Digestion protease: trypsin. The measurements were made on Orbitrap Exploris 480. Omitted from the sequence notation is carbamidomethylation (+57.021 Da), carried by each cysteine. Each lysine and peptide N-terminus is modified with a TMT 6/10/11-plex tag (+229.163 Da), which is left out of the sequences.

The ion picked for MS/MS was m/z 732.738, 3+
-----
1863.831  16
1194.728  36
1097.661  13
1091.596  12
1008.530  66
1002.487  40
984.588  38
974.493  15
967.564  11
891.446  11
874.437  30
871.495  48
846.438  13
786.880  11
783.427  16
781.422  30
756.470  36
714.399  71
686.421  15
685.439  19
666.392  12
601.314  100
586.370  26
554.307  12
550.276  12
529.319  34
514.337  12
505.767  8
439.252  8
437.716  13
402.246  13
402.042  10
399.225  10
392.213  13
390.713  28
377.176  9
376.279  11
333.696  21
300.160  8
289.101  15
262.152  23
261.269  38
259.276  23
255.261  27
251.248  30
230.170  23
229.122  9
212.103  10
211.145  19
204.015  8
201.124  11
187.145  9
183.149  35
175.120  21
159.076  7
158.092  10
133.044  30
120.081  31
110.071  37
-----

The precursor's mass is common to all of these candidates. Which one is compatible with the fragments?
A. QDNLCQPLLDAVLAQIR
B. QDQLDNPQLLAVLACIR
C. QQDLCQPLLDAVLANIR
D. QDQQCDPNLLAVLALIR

C, QQDLCQPLLDAVLANIR. Per candidate, the matched b and y ions number 1 for A, 3 for B, 13 for C and 2 for D.

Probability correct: 0.99
Peaks accounted for: y_1 +R 175.120, y_3 +NI 402.246, y_5 +LA 586.370, y_6 +V 685.439, y_7 +A 756.470, y_8 +D 871.495, y_9 +L 984.588, y_10 +L 1097.661, y_11 +P 1194.728, b_3 +QQD 601.314, b_4 +L 714.399, b_5 +C 874.437, b_6 +Q 1002.487, y_1-NH3 158.092, y_9-NH3 967.564, a_5 846.438, a_6 974.493, internal LDAV 399.225, internal PLLD 439.252, imm. C(cam) 133.044, whole tag 230.170